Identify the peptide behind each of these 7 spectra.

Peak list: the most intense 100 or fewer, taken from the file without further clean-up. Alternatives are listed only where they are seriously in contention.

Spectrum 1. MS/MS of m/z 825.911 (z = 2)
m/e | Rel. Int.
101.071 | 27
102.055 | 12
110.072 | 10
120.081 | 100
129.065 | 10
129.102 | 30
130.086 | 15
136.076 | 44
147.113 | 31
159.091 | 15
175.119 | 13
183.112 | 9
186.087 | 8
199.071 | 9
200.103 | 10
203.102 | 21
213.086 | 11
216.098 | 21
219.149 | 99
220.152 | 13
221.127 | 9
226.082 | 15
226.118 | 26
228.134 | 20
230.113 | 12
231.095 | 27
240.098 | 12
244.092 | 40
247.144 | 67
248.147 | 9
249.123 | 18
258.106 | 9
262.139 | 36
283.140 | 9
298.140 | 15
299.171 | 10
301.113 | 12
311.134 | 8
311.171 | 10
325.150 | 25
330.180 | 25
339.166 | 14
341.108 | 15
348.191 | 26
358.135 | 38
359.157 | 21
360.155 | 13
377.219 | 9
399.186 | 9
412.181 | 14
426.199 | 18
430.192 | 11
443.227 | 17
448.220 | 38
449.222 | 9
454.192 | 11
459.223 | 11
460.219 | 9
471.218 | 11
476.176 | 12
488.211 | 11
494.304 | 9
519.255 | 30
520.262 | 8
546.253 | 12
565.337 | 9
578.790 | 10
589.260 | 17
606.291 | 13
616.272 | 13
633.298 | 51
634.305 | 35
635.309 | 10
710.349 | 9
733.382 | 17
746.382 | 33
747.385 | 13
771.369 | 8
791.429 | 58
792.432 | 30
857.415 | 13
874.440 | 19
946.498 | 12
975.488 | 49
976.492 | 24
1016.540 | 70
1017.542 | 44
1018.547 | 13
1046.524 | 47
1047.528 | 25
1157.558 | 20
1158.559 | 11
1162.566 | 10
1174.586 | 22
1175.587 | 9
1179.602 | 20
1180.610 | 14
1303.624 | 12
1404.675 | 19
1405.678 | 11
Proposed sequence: VFTEQATQINAWDK
Match confidence: 0.99
Assignments: imm. Q 101.071, imm. E 102.055, imm. F 120.081, y1-H2O+ 129.102, y1-NH3+ 130.086, y1+ 147.113, imm. W 159.091, NA internal 186.087, QA internal 200.103, a2+ 219.149, a2+ isotope 220.152, FT-CO internal 221.127, IN internal 228.134, TQ internal 230.113, EQ-H2O internal 240.098, b2+ 247.144, b2+ isotope 248.147, FT internal 249.123, EQ internal 258.106, y2+ 262.139, INA internal 299.171, b3-H2O+ 330.180, b3+ 348.191, TEQ internal 359.157, TEQA internal 430.192, y3+ 448.220, y3+ isotope 449.222, b4-H2O+ 459.223, y4+ 519.255, y4+ isotope 520.262, y10-H2O++ 578.790, y5-NH3+ 616.272, y5+ 633.298, y5+ isotope 634.305, y5+ 2nd isotope 635.309, y6+ 746.382, y6+ isotope 747.385, y7-NH3+ 857.415, y7+ 874.440, y8+ 975.488, y8+ isotope 976.492, y9+ 1046.524, y9+ isotope 1047.528, y10-NH3+ 1157.558, y10-NH3+ isotope 1158.559, y10+ 1174.586, y10+ isotope 1175.587, y11+ 1303.624, y12+ 1404.675, y12+ isotope 1405.678

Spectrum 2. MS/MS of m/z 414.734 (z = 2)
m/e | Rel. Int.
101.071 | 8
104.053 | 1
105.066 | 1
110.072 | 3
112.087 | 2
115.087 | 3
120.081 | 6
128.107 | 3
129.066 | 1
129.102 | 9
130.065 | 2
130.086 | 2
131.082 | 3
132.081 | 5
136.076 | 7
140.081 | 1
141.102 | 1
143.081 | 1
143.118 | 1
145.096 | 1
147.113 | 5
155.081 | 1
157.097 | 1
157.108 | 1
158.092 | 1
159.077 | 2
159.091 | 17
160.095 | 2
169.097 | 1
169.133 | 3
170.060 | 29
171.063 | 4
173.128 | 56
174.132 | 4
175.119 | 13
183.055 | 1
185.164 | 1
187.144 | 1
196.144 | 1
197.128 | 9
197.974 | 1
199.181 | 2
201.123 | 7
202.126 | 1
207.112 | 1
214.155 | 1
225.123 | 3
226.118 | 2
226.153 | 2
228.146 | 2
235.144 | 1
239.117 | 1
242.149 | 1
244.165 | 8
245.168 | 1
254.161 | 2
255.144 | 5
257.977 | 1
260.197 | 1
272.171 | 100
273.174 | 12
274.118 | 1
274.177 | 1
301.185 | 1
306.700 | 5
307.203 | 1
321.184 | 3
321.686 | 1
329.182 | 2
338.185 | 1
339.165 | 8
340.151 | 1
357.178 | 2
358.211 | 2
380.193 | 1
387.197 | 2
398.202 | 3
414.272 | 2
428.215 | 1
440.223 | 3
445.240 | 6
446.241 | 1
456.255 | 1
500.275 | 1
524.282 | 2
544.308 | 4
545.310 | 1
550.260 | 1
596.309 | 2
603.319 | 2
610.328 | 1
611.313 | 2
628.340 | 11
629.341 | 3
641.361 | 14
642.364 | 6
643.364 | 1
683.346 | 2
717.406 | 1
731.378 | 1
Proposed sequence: SIQIDPR
Match confidence: 0.95
Assignments: imm. Q 101.071, imm. R-NH3 112.087, y1-H2O+ 157.108, y1-NH3+ 158.092, a2+ 173.128, a2+ isotope 174.132, y1+ 175.119, b2+ 201.123, b2+ isotope 202.126, IQ-CO internal 214.155, IQ internal 242.149, y2-H2O+ 254.161, y2-NH3+ 255.144, y2+ 272.171, y2+ isotope 273.174, y2+ 2nd isotope 274.177, a3+ 301.185, b3+ 329.182, QID internal 357.178, y3+ 387.197, y5-H2O+ 610.328, y5-NH3+ 611.313, y5+ 628.340, y5+ isotope 629.341

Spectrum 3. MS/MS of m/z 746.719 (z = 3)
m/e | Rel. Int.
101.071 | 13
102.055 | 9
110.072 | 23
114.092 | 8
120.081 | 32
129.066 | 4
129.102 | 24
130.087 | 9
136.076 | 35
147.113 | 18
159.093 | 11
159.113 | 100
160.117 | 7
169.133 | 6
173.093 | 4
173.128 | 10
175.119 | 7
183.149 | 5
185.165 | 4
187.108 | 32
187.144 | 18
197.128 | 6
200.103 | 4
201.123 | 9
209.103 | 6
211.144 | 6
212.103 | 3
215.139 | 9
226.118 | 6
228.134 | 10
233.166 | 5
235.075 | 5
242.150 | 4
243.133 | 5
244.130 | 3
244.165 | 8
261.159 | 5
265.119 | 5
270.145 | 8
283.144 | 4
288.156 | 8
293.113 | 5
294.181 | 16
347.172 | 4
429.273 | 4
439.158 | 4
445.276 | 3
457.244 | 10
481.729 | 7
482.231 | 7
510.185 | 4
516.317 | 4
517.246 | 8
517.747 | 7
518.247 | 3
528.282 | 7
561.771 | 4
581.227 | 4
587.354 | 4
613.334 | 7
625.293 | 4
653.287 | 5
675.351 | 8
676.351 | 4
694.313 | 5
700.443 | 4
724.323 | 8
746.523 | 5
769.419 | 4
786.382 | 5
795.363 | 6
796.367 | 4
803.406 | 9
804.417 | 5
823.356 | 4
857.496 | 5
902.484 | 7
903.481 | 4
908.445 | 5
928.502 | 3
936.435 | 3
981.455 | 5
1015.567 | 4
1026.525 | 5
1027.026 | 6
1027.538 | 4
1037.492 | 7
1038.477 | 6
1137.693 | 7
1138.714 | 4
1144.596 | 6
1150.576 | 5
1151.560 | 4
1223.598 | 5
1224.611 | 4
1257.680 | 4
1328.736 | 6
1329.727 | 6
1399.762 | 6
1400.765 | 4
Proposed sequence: SVTIDDAHAAIELVQFAYFK
Match confidence: 0.99
Assignments: imm. Q 101.071, imm. E 102.055, imm. H 110.072, imm. F 120.081, y1-H2O+ 129.102, y1-NH3+ 130.087, imm. Y 136.076, y1+ 147.113, a2+ 159.113, a2+ isotope 160.117, VT-CO internal 173.128, b2+ 187.108, TI-CO internal 187.144, TI-H2O internal 197.128, VT internal 201.123, AH internal 209.103, TI internal 215.139, VQ internal 228.134, IE internal 243.133, b3-H2O+ 270.145, b3+ 288.156, y2+ 294.181, QFA internal 347.172, DDAH internal 439.158, y3+ 457.244, y4+ 528.282, y5+ 675.351, y5+ isotope 676.351, y6-NH3+ 786.382, y6+ 803.406, y6+ isotope 804.417, y7+ 902.484, y7+ isotope 903.481, b10+ 981.455, y8+ 1015.567, y18++ 1026.525, y18++ isotope 1027.026, y9+ 1144.596, b12+ 1223.598, b12+ isotope 1224.611, y10+ 1257.680, y11+ 1328.736, y12+ 1399.762, y12+ isotope 1400.765

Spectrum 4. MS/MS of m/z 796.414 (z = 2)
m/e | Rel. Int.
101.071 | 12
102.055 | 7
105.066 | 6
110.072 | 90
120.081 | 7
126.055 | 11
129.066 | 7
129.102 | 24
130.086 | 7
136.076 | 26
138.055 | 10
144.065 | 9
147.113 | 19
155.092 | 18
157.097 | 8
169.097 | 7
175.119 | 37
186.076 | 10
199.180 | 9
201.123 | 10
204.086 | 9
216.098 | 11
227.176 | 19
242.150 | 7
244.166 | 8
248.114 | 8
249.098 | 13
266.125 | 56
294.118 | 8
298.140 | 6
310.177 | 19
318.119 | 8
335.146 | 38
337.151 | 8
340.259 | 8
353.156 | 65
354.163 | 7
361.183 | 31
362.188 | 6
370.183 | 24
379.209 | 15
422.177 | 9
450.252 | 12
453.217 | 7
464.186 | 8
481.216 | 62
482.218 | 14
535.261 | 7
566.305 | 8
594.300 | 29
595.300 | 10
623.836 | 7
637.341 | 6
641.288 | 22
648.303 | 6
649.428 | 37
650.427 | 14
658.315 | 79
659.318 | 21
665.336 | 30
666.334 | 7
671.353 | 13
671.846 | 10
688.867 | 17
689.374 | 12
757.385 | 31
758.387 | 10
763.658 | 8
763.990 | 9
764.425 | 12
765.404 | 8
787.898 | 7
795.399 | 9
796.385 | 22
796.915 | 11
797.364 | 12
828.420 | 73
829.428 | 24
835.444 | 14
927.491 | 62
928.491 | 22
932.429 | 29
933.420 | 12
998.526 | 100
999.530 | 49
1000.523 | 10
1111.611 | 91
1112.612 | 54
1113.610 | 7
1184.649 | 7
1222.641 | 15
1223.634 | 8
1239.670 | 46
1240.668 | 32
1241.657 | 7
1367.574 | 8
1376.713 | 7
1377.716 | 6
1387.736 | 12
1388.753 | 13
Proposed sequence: SQHQLAVAVPAEGER
Match confidence: 0.99
Assignments: imm. Q 101.071, imm. E 102.055, imm. H 110.072, PA internal 169.097, y1+ 175.119, b2+ 216.098, QL internal 242.150, QH internal 266.125, PAE internal 298.140, b3-H2O+ 335.146, b3+ 353.156, b3+ isotope 354.163, y3+ 361.183, y3+ isotope 362.188, HQL internal 379.209, a4+ 453.217, b4-NH3+ 464.186, b4+ 481.216, b4+ isotope 482.218, a5+ 566.305, b5+ 594.300, b5+ isotope 595.300, a6+ 637.341, y6-NH3+ 641.288, y6+ 658.315, y6+ isotope 659.318, b6+ 665.336, b6+ isotope 666.334, y13++ 688.867, y13++ isotope 689.374, y7+ 757.385, y7+ isotope 758.387, parent-NH3++ 787.898, y8+ 828.420, y8+ isotope 829.428, b8+ 835.444, y9+ 927.491, y9+ isotope 928.491, y10+ 998.526, y10+ isotope 999.530, y11+ 1111.611, y11+ isotope 1112.612, y11+ 2nd isotope 1113.610, y12-NH3+ 1222.641, y12-NH3+ isotope 1223.634, y12+ 1239.670, y12+ isotope 1240.668

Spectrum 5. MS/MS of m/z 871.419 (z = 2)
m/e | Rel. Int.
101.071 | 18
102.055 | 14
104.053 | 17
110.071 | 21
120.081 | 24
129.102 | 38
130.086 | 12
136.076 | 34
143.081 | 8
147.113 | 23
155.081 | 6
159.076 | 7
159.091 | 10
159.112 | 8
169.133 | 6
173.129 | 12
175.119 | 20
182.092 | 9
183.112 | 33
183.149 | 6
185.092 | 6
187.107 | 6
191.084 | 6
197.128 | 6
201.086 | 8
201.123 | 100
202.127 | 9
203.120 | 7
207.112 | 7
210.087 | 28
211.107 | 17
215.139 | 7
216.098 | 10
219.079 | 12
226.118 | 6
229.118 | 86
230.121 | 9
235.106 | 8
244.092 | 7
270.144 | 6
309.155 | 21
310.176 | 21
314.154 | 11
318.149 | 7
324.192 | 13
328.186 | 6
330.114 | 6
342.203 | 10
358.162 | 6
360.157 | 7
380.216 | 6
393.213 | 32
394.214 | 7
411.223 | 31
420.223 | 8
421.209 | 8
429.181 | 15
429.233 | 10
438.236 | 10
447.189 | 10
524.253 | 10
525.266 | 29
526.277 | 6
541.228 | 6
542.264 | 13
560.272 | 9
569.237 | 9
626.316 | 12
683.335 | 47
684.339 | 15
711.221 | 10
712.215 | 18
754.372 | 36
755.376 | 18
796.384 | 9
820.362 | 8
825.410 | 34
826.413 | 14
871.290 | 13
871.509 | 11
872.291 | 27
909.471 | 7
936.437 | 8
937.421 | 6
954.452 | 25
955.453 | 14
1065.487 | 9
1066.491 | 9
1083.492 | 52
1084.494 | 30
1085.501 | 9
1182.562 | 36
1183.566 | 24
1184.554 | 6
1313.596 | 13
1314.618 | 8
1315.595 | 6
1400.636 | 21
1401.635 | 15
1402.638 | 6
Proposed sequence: EVLSMVEEAAGTSQYK
Match confidence: 0.99
Assignments: imm. Q 101.071, a1+ 102.055, imm. M 104.053, y1-H2O+ 129.102, y1-NH3+ 130.086, imm. Y 136.076, AA internal 143.081, y1+ 147.113, GT internal 159.076, SM-CO internal 191.084, EA internal 201.086, a2+ 201.123, a2+ isotope 202.127, b2-H2O+ 211.107, SQ internal 216.098, SM internal 219.079, b2+ 229.118, b2+ isotope 230.121, y2+ 310.176, SMV internal 318.149, b3-H2O+ 324.192, b3+ 342.203, VEE internal 358.162, MVE internal 360.157, b4-H2O+ 411.223, y3-H2O+ 420.223, y3-NH3+ 421.209, b4+ 429.233, y3+ 438.236, SMVE internal 447.189, y4+ 525.266, b5-H2O+ 542.264, b5+ 560.272, y5+ 626.316, y6+ 683.335, y6+ isotope 684.339, y7+ 754.372, y7+ isotope 755.376, y8+ 825.410, y8+ isotope 826.413, y9-H2O+ 936.437, y9-NH3+ 937.421, y9+ 954.452, y9+ isotope 955.453, y10-H2O+ 1065.487, y10-H2O+ isotope 1066.491, y10+ 1083.492, y10+ isotope 1084.494, y10+ 2nd isotope 1085.501, y11+ 1182.562, y11+ isotope 1183.566, y12+ 1313.596, y13+ 1400.636, y13+ isotope 1401.635, y13+ 2nd isotope 1402.638

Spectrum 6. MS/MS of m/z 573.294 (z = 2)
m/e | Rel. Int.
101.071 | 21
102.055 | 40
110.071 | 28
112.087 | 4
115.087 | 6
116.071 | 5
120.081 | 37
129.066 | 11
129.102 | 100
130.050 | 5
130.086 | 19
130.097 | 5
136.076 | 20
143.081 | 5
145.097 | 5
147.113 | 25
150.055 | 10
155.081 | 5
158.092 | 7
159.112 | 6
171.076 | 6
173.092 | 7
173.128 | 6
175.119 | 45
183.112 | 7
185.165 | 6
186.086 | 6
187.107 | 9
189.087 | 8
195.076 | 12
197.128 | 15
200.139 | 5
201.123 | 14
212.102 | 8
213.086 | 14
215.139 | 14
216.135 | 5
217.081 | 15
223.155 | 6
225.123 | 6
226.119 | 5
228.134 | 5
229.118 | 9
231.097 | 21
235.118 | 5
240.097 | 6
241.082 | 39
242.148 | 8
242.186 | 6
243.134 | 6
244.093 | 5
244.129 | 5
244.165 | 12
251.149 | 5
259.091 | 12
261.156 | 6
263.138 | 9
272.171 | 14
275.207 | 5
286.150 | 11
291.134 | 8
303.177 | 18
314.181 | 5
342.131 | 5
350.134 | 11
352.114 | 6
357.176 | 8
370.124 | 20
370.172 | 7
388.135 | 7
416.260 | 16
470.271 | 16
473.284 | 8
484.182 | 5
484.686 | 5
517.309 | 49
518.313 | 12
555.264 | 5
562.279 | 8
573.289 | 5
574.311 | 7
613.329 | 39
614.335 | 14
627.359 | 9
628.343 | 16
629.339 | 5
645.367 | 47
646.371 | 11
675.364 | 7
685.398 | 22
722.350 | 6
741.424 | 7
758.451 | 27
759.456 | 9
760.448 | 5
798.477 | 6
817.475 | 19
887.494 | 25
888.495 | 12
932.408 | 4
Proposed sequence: EEELQTIQR
Match confidence: 0.99
Assignments: imm. Q 101.071, a1+ 102.055, imm. R-NH3 112.087, y1-NH3+ 158.092, y1+ 175.119, a2+ 231.097, b2-H2O+ 241.082, b2+ 259.091, y2-NH3+ 286.150, y2+ 303.177, y5-H2O++ 314.181, b3-H2O+ 370.124, b3+ 388.135, y3+ 416.260, y4+ 517.309, y4+ isotope 518.313, parent++ 573.289, y5-H2O+ 627.359, y5-NH3+ 628.343, y5+ 645.367, y5+ isotope 646.371, y6-NH3+ 741.424, y6+ 758.451, y6+ isotope 759.456, y7+ 887.494, y7+ isotope 888.495

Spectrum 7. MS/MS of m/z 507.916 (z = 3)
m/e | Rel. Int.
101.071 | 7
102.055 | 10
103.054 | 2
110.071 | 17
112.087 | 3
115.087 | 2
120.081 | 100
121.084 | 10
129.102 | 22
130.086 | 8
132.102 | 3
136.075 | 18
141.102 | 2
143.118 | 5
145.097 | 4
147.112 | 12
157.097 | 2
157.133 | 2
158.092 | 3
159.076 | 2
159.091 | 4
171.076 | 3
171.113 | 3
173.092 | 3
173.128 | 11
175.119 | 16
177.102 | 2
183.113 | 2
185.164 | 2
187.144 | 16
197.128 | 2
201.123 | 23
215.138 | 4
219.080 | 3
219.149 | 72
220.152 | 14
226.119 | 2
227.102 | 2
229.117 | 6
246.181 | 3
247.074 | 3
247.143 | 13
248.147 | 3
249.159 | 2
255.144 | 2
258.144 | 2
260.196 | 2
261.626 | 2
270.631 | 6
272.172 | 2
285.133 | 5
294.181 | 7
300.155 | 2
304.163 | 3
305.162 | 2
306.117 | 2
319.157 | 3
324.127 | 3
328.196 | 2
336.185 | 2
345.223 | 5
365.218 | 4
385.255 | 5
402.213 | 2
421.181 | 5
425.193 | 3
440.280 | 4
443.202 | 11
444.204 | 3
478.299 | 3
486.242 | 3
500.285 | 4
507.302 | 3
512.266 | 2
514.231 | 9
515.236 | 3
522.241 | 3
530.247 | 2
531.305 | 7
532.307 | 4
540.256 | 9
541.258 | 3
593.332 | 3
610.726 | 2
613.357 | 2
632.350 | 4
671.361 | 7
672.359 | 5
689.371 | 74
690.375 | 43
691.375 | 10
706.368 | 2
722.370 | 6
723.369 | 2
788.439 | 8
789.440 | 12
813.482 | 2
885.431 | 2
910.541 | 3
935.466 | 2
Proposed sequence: FHTGPPYEDIAFK
Match confidence: 0.99
Assignments: imm. E 102.055, imm. H 110.071, imm. F 120.081, imm. F isotope 121.084, y1-H2O+ 129.102, y1-NH3+ 130.086, imm. Y 136.075, y1+ 147.112, y3++ 183.113, b5-H2O++ 261.626, b5++ 270.631, b2+ 285.133, y2+ 294.181, DIA internal 300.155, b6++ 319.157, y3+ 365.218, b4-H2O+ 425.193, b4+ 443.202, b4+ isotope 444.204, y4+ 478.299, b5-H2O+ 522.241, b5+ 540.256, b5+ isotope 541.258, y5+ 593.332, y6+ 722.370, y6+ isotope 723.369, y7+ 885.431

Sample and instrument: Sample organism: Drosophila melanogaster. Proteolysis: trypsin. Precursors were fragmented using HCD; instrument: Q Exactive.